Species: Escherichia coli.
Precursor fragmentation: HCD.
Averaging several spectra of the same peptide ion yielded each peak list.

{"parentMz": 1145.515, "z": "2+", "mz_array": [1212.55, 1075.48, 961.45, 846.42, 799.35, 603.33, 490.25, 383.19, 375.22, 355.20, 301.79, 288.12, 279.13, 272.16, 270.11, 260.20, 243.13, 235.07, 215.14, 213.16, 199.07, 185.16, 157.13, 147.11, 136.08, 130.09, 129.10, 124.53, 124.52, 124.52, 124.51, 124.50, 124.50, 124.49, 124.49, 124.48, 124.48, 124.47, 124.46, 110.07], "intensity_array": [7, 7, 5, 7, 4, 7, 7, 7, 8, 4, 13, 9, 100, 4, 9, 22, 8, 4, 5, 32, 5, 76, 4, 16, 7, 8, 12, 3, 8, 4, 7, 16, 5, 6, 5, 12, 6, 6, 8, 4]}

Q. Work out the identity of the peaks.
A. Imm-H at 110.07 | y1-H2O at 129.10 | y1-NH3 at 130.09 | y1 at 147.11 | a2 at 185.16 | b2 at 213.16 | LE-CO internal at 215.14 | LE internal at 243.13 | y2 at 260.20 | y3 at 375.22 | y4 at 490.25 | y5 at 603.33 | y15^2 at 799.35 | y8 at 846.42 | y9 at 961.45 | y10 at 1075.48 | y11 at 1212.55

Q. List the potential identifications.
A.
#1 VLES(ph)AIANAEHNDGADIDDLK (0.99)

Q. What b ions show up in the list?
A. b2.

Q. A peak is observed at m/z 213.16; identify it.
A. m/z 213.16 is identified as b2, representing the first 2 residues (VL), charge 1+.

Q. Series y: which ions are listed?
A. y1, y2, y3, y4, y5, y8, y9, y10, y11 and y15.

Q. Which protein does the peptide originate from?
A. Large ribosomal subunit protein uL22 (rplV, P61175), residues 50 to 70.